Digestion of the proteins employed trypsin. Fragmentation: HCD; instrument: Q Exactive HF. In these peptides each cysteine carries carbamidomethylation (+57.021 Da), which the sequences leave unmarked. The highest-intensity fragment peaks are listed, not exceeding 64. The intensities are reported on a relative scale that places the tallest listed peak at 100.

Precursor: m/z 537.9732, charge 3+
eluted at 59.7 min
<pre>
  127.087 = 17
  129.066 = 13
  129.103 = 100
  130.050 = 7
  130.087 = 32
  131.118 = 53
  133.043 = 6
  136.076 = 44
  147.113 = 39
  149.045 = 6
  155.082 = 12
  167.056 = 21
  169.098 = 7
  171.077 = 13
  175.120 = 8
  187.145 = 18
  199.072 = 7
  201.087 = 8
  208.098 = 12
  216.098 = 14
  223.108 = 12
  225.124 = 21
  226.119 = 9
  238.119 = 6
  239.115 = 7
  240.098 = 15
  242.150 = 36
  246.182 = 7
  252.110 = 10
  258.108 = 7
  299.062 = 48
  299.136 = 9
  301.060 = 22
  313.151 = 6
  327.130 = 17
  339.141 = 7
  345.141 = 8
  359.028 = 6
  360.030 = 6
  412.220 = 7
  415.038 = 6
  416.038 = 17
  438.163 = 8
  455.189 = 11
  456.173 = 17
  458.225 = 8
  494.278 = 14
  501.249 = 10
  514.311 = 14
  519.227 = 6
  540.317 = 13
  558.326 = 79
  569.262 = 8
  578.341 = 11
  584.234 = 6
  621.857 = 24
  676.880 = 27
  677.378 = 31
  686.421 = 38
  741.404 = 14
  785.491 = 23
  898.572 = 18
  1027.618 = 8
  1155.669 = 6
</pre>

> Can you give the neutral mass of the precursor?
1610.898 Da. Working: subtract the proton mass 1.00728 from the m/z, then multiply by 3.

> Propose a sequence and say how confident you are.
LQQSGAELVKPGASVK, 99%

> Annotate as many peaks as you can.
147.113 y1; 246.182 y2; 558.326 y6; 686.421 y7; 785.491 y8; 898.572 y9; 1027.618 y10; 514.311 y10^2; 1155.669 y12; 578.341 y12^2; 621.857 y13^2; 242.150 b2; 129.103 y1-H2O; 130.087 y1-NH3; 540.317 y6-H2O; 676.880 y14-H2O^2; 677.378 y14-NH3^2; 741.404 y15-NH3^2; 225.124 b2-NH3; 216.098 internal SGA; 226.119 internal PGA; 240.098 internal GAE-H2O; 258.108 internal GAE; 313.151 internal PGAS; 345.141 internal SGAE; 412.220 internal PGASV